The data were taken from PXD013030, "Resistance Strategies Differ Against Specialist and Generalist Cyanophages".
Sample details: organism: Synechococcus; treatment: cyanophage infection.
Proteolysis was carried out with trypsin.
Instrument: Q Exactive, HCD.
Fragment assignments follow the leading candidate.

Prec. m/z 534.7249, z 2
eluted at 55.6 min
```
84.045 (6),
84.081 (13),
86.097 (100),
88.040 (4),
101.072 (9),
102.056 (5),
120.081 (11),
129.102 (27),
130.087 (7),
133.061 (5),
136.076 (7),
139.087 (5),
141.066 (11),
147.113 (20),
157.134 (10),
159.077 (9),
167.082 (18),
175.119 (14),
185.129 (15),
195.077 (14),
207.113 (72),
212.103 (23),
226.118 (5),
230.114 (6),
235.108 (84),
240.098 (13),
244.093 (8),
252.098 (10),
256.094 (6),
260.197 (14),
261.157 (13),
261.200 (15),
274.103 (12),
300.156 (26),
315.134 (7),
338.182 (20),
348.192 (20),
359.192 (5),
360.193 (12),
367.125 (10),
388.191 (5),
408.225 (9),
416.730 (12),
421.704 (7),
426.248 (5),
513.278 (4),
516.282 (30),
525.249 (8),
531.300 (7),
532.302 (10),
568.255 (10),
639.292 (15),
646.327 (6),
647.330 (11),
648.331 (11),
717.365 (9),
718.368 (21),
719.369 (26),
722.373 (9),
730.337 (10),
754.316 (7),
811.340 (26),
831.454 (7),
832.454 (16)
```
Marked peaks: 84.045 [E-H2O immonium], 84.081 [K-NH3 immonium], 88.040 [D immonium], 102.056 [E immonium], 120.081 [F immonium], 129.102 [y1-H2O], 130.087 [y1-NH3], 147.113 [y1], 159.077 [a1], 230.114 [a2], 240.098 [b2-H2O], 261.157 [y2], 315.134 [b3], 408.225 [y3], 568.255 [y4], 639.292 [y5], 754.316 [y6], 811.340 [y7]
Plausible peptides:
1) [+57.0215]-EAGDAC[+57.0215]FNK - possible
2) E[+57.0215]AGDAC[+57.0215]FNK - unlikely
Localization is not certain.